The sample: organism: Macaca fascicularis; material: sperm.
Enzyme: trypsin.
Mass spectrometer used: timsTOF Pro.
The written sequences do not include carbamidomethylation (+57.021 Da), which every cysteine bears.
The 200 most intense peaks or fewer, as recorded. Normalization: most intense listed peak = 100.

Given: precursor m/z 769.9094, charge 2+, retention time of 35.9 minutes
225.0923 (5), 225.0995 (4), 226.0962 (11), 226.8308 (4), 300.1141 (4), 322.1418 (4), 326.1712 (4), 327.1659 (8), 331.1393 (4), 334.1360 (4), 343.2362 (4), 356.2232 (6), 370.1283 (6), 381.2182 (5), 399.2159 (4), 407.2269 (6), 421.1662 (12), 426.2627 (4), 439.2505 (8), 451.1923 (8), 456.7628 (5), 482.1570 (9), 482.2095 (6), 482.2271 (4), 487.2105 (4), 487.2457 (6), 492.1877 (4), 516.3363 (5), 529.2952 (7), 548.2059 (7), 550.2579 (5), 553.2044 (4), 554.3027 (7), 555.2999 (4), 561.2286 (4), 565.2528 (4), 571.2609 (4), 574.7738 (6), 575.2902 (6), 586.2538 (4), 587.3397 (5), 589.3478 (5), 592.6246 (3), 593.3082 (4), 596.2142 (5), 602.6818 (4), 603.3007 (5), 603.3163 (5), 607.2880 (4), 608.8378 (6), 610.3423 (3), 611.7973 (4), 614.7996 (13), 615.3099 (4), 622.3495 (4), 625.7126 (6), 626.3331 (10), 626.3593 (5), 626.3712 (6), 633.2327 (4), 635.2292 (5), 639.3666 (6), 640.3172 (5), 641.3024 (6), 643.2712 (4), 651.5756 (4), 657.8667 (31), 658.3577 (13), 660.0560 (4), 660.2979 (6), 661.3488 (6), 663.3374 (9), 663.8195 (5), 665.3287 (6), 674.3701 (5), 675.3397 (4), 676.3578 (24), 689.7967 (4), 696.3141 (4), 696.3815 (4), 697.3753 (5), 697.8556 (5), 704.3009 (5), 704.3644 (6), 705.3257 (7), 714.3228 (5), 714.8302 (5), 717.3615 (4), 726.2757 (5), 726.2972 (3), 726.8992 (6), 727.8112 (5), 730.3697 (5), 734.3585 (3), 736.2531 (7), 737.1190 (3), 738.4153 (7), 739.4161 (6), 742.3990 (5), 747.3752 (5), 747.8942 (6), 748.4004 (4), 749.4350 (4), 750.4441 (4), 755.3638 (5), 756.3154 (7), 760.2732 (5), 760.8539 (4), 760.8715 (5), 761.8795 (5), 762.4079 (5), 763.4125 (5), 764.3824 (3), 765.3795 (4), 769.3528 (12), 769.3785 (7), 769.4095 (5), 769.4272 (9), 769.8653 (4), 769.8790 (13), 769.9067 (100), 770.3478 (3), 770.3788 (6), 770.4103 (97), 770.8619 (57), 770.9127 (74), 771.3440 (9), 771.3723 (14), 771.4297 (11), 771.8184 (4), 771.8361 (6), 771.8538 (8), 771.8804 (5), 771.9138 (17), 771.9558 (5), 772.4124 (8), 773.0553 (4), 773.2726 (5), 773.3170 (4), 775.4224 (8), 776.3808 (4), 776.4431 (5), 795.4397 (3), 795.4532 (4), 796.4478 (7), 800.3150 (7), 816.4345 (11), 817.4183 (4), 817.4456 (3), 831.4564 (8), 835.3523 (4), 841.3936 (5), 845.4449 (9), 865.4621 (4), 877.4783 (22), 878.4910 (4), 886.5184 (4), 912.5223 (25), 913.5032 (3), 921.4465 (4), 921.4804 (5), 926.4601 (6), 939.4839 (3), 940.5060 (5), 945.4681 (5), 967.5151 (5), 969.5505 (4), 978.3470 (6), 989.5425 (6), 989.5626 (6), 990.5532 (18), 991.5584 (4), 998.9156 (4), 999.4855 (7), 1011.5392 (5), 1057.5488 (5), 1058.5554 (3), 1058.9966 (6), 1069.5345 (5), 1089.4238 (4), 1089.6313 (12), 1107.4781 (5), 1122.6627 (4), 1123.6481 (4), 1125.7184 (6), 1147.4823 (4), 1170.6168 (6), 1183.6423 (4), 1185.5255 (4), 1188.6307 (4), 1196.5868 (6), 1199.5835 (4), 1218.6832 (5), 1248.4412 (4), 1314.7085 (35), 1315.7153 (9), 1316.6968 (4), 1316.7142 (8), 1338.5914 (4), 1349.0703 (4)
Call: SHPEVITVFGEPVK (0.99)
Calculated monoisotopic mass: 1537.8140 Da | Backbone bonds with an ion: 8 of 13 | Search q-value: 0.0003 | Residues whose order the peaks leave open: S1-H2, P3-E4, G10-E11, P12-K14
Peak annotations: 343.2362 y3 +PVK, 529.2952 y5 +GE, 676.3578 y6 +F, 775.4224 y7 +V, 989.5626 y9 +IT, 1314.7085 y12 +PEV, 657.8667 y12^2+, 225.0995 b2 +SH, 451.1923 b4 +PE, 550.2579 b5 +V, 663.3374 b6 +I, 764.3824 b7 +T, 1196.5868 b11, 658.3577 y6-18, 845.4449 b8-18, 769.9067 precursor^2+, 326.1712 internal-PEV, 334.1360 internal-FGE, 439.2505 internal-PEVI, 639.3666 internal-PEVITV, 770.4103 precursor^2+ isotope, 770.9127 precursor^2+ 2nd isotope, 1315.7153 y12 isotope, 1316.7142 y12 2nd isotope